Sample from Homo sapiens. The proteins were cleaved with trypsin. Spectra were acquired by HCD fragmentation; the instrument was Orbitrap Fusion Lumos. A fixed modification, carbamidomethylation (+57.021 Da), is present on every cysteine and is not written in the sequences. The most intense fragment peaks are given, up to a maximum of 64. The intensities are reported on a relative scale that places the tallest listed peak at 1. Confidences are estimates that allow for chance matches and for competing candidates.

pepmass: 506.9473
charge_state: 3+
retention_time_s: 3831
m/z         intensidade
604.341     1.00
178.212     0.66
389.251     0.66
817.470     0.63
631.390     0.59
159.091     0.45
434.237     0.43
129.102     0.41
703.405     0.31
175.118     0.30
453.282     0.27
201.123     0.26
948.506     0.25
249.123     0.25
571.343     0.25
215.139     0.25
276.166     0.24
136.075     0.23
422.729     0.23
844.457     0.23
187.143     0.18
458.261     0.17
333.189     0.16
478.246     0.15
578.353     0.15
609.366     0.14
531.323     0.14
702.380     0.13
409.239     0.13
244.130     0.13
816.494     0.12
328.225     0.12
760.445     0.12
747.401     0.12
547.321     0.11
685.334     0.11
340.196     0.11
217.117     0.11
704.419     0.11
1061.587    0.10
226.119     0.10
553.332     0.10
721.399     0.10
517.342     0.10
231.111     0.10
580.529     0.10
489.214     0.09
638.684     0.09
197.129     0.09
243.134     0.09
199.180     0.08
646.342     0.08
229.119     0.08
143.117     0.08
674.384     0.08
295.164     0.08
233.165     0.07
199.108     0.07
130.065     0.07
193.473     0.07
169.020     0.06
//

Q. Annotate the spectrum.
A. 604.34 y6, 434.24 y4, 703.41 y7, 175.12 y1, 453.28 internal PK[GG]L, 249.12 a2, 276.17 y2, 333.19 y3, 478.25 b8-NH3++, 578.35 y10++, 816.49 y8, 547.32 y5, 685.33 b5-H2O

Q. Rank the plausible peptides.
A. EFSPK[GG]LVGLTGTR
Chance of being right: 0.99

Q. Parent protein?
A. Protein SCO1 homolog, mitochondrial (SCO1, O75880), residues 219 to 231.

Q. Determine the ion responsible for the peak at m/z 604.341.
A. m/z 604.341 is labelled y6, which refers to the last 6 residues (GLTGTR), charge 1+.

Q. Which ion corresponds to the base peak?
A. m/z 604.341 is due to y6, that is, the last 6 residues (GLTGTR), charge 1+.

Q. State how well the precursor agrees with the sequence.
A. The computed m/z is 506.9473; the error is therefore -0.1 ppm.